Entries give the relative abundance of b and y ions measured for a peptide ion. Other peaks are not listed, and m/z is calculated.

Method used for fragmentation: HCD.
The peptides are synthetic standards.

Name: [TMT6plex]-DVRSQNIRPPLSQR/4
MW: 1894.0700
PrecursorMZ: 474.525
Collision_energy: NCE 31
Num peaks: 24
175.119 4 y1
300.687 3 b3(2+)
344.203 2 b4(2+)
345.197 43 b1
349.203 7 y6(2+)
390.210 4 y3
400.233 6 b8(3+)
408.232 2 b5(2+)
427.254 3 y7(2+)
444.266 2 b2
465.254 7 b6(2+)
483.796 2 y8(2+)
502.630 2 b11(3+)
503.294 2 y4
517.634 100 y13(3+)
521.796 3 b7(2+)
531.641 3 b12(3+)
540.817 4 y9(2+)
574.327 4 b13(3+)
599.846 2 b8(2+)
600.346 6 y5
604.847 2 y10(2+)
648.363 6 y11(2+)
697.399 10 y6

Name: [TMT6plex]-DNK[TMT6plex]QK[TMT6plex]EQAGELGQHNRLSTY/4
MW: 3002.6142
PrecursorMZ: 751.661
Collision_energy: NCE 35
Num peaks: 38
182.081 26 y1
283.129 18 y2
345.197 35 b1
408.753 4 b3(2+)
434.610 7 b5(3+)
445.728 32 y7(2+)
472.782 10 b4(2+)
477.624 23 b6(3+)
520.310 35 b7(3+)
538.268 14 y9(2+)
543.989 28 b8(3+)
562.996 31 b9(3+)
594.810 14 y10(2+)
606.010 100 b10(3+)
639.346 10 y5
643.705 51 b11(3+)
651.411 8 b5(2+)
662.712 37 b12(3+)
705.398 30 b13(3+)
715.932 12 b6(2+)
753.389 42 y6
779.961 11 b7(2+)
789.099 16 b15(3+)
815.480 17 b8(2+)
841.133 9 b16(3+)
843.991 18 b9(2+)
878.828 6 b17(3+)
890.448 48 y7
907.838 11 b18(3+)
908.512 71 b10(2+)
965.054 11 b11(2+)
993.565 23 b12(2+)
1018.506 12 y8
1057.594 21 b13(2+)
1075.528 33 y9
1188.612 14 y10
1317.655 5 y11
1374.676 10 y12

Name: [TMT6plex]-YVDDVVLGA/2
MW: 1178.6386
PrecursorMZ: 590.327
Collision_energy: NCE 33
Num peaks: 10
147.076 10 y2
260.160 19 y3
359.229 1 y4
393.234 3 b1
492.302 3 b2
607.329 5 b3
722.356 52 b4
821.424 100 b5
920.493 89 b6
1033.577 4 b7

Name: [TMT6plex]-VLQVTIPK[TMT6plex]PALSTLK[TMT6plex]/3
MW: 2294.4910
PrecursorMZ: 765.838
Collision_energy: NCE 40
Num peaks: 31
329.239 72 b1
376.276 38 y1
442.323 48 b2
489.360 17 y2
570.381 77 b3
590.407 18 y3
658.439 6 y8(2+)
669.450 78 b4
677.440 31 y4
706.966 57 y9(2+)
717.976 1 b9(2+)
753.495 17 b10(2+)
763.508 7 y10(2+)
770.497 64 b5
790.524 19 y5
810.037 4 b11(2+)
814.032 4 y11(2+)
853.553 4 b12(2+)
861.561 10 y6
863.566 5 y12(2+)
883.581 29 b6
904.076 2 b13(2+)
927.595 2 y13(2+)
958.613 100 y7
960.619 5 b14(2+)
984.137 4 y14(2+)
1315.871 4 y8
1337.892 1 b8
1412.924 25 y9
1526.008 2 y10
1627.056 2 y11

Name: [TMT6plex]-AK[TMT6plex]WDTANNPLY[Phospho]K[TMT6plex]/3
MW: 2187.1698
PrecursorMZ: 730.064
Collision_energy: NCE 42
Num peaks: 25
301.207 13 b1
329.736 9 b2(2+)
366.698 7 y3(2+)
376.276 45 y1
415.225 29 y4(2+)
422.776 5 b3(2+)
480.289 100 b4(2+)
530.813 23 b5(2+)
566.332 15 b6(2+)
619.305 44 y2
623.353 31 b7(2+)
680.375 23 b8(2+)
728.901 2 b9(2+)
732.389 15 y3
785.443 1 b10(2+)
829.442 26 y4
844.545 2 b3
943.485 2 y5
944.492 1 y11(2+)
959.571 11 b4
1057.528 1 y6
1060.619 3 b5
1131.656 2 b6
1245.699 3 b7
1359.742 2 b8

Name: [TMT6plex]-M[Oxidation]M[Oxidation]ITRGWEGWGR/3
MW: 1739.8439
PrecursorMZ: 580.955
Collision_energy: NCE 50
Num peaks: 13
175.119 100 y1
232.140 19 y2
238.124 5 y4(2+)
377.206 10 b1
418.220 9 y3
475.241 62 y4
476.251 16 b6(2+)
502.246 22 y8(2+)
552.770 4 y9(2+)
604.284 31 y5
609.312 4 y10(2+)
790.363 14 y6
847.385 53 y7

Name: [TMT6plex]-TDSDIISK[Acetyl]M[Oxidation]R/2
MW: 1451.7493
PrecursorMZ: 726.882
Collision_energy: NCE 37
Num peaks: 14
175.119 54 y1
322.154 1 y2
331.218 23 b1
446.245 68 b2
533.277 6 b3
579.292 1 y4
648.304 100 b4
692.376 2 y5
761.388 42 b5
805.460 4 y6
874.472 28 b6
961.504 14 b7
1007.519 2 y8
1131.609 5 b8